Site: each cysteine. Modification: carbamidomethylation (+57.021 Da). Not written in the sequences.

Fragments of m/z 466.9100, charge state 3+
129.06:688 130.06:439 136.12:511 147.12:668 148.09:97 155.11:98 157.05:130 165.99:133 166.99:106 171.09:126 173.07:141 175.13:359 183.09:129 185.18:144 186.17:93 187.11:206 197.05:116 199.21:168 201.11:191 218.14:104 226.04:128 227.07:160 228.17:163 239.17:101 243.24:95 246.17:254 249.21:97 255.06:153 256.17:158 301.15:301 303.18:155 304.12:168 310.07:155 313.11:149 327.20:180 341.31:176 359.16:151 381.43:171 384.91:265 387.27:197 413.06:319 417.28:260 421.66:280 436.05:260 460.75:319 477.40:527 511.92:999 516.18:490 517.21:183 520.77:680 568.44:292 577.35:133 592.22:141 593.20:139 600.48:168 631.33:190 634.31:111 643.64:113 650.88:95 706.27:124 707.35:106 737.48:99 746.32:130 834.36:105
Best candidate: RVMEHDGQSLVK
Est. probability: 99%
Bond coverage: 10 of 11
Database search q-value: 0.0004
Protein match: Protein ITPRID2 (ITPRID2, P28290)
Residues whose order the peaks leave open: R1-V2
Annotation:
511.92 b9-H2O²⁺
129.06 a1 or y1-H2O
520.77 b9²⁺
147.12 y1
477.40 b8²⁺
516.18 b4
413.06 b7²⁺
568.44 b10-H2O²⁺
384.91 b6²⁺
246.17 y2
387.27 b3
631.33 y6
517.21 b4 iso1
327.20 b5²⁺
228.17 a2 or y2-H2O
256.17 b2
359.16 y3 or a3
577.35 b10²⁺
746.32 y7
239.17 b2-NH3

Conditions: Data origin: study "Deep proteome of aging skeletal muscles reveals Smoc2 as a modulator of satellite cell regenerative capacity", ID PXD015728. The origin of the sample is Homo sapiens. The enzyme used for digestion was trypsin. Analysis was carried out on Orbitrap Fusion Lumos. The fragment scans are low resolution (about ±0.5 m/z).